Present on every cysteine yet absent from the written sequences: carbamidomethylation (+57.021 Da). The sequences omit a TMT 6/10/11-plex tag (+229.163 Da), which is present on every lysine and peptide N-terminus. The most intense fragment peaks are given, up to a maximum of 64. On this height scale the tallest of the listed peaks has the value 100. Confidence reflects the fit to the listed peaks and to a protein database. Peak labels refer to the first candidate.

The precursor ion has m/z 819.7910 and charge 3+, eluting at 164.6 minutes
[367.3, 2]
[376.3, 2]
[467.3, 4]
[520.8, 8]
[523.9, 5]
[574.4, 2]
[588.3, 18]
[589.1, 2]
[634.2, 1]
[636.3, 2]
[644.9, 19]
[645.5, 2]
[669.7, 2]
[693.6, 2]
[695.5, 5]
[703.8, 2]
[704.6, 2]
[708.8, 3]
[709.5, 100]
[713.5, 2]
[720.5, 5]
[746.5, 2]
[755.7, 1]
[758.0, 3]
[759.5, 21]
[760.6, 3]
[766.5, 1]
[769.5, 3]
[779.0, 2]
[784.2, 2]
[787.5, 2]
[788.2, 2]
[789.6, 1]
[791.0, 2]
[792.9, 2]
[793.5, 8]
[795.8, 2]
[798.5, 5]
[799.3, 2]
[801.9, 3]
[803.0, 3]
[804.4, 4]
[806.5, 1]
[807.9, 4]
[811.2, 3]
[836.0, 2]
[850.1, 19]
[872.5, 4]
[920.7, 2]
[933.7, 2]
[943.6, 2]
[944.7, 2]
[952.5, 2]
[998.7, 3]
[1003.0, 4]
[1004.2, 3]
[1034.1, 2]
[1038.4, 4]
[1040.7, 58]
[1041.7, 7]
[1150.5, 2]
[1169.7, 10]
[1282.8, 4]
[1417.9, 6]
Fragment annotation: b1 367.3, b7^2 467.3, y10^2 520.8, b8^2 523.9, b9^2 588.3, b10^2 644.9, b11^2 709.5, b12^2 758.0, y7 759.5, y7 13C 760.6, b13^2 793.5, b6 804.4, b14^2 850.1, y8 872.5, b17^2 998.7, y10 1040.7, y10 13C 1041.7, y11 1169.7, y12 1282.8, b11 1417.9
Candidate: HPGLAVELELEPALPAESVTR (0.99)
PTMs: only the fixed ones
Elemental formula: C107[13C]4H182N27[15N]O34
Calculated mass: 2456.3478 Da
Explained intensity: 75%
Bonds covered: 11 of 20
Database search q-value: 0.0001
Precursor neutral mass: 2456.351 Da
Residues the ladder does not order: P2-V6, P15-E17, S18-R21

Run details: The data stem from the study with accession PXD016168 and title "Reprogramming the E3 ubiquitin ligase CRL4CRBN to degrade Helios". The analysed material came from Homo sapiens. Sample conditions: run type: fraction series; strain: Jurkat; material: cells; health: T-cell acute lymphoblastic leukemia cell line; time: 4 hours; tmt channels: vehicle (DMSO) x3, ALV1 1 µM, ALV2 1 µM; fraction: 14. Protease: trypsin. Instrument used: Orbitrap Fusion Lumos. Fragmentation used: CID. MS2 resolution: low (0.5 m/z tolerance).